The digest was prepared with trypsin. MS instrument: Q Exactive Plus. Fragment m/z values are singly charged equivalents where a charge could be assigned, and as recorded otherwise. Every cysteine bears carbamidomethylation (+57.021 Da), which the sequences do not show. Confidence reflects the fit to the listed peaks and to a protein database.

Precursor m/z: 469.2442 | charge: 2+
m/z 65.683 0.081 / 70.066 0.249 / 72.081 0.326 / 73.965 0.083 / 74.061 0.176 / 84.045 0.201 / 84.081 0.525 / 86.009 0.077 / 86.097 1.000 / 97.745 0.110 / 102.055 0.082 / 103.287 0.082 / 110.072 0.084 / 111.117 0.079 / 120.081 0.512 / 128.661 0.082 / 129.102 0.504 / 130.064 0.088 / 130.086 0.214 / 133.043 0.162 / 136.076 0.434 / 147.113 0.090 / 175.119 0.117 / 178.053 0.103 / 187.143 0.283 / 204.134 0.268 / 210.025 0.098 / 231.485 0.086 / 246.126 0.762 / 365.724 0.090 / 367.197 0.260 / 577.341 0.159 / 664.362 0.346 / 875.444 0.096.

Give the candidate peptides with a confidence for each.
* CISPIYGK 98%

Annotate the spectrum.
147.113 is y(1), 204.134 is y(2), 367.197 is y(3), 664.362 is y(6), 129.102 is y(1)-H2O, 130.086 is y(1)-NH3, 133.043 is a(1), 246.126 is a(2), 70.066 is imm. P, 84.081 is imm. K-NH3, 86.097 is imm. L/I, 136.076 is imm. Y

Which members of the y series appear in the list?
y1, y2, y3 and y6.